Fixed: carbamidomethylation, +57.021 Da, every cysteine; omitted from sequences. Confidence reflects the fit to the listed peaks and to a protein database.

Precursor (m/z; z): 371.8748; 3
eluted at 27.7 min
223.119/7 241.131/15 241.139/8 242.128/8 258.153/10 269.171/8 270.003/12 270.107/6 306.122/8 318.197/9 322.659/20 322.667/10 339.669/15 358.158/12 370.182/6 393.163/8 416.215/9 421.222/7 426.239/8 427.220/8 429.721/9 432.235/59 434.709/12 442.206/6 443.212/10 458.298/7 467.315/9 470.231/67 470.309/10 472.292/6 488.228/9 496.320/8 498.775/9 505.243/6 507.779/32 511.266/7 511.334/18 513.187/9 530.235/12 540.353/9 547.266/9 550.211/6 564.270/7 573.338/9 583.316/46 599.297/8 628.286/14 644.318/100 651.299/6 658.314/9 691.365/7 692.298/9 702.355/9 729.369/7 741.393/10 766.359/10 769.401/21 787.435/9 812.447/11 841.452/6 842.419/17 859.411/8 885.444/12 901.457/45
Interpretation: VITRPDWAR (confidence 95%)
Modifications: none; Monoisotopic mass: 1112.6091 Da; Mass error: -5.8 ppm; Matched intensity: 33%; Cleavages seen: 5 of 8; Source protein: TonB1 protein (tonB1, A0A0H3C912); Protein's organism: Caulobacter vibrioides; Precursor neutral mass: 1112.603 Da
Fragment assignments:
223.119/7[?] 241.131/15[?] 241.139/8[?] 242.128/8[?] 258.153/10[?] 269.171/8[?] 270.003/12[?] 270.107/6[?] 306.122/8[?] 318.197/9[?] 322.659/20[y5++] 322.667/10[?] 339.669/15[?] 358.158/12[?] 370.182/6[?] 393.163/8[?] 416.215/9[?] 421.222/7[?] 426.239/8[?] 427.220/8[?] 429.721/9[?] 432.235/59[y3] 434.709/12[?] 442.206/6[?] 443.212/10[?] 458.298/7[?] 467.315/9[?] 470.231/67[?] 470.309/10[b4] 472.292/6[?] 488.228/9[?] 496.320/8[?] 498.775/9[y8-H2O++] 505.243/6[?] 507.779/32[y8++] 511.266/7[?] 511.334/18[?] 513.187/9[?] 530.235/12[y4-NH3] 540.353/9[?] 547.266/9[y4] 550.211/6[?] 564.270/7[?] 573.338/9[?] 583.316/46[?] 599.297/8[?] 628.286/14[?] 644.318/100[y5] 651.299/6[?] 658.314/9[?] 691.365/7[?] 692.298/9[?] 702.355/9[?] 729.369/7[?] 741.393/10[?] 766.359/10[?] 769.401/21[?] 787.435/9[?] 812.447/11[?] 841.452/6[?] 842.419/17[?] 859.411/8[?] 885.444/12[?] 901.457/45[y7]

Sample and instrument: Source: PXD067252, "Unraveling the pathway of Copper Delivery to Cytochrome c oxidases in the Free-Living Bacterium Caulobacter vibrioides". The sample analysed here came from Caulobacter vibrioides NA1000. Sample details: strain: NA1000; material: whole cells. Enzymatic digestion was performed using trypsin. Spectra were acquired on timsTOF Pro.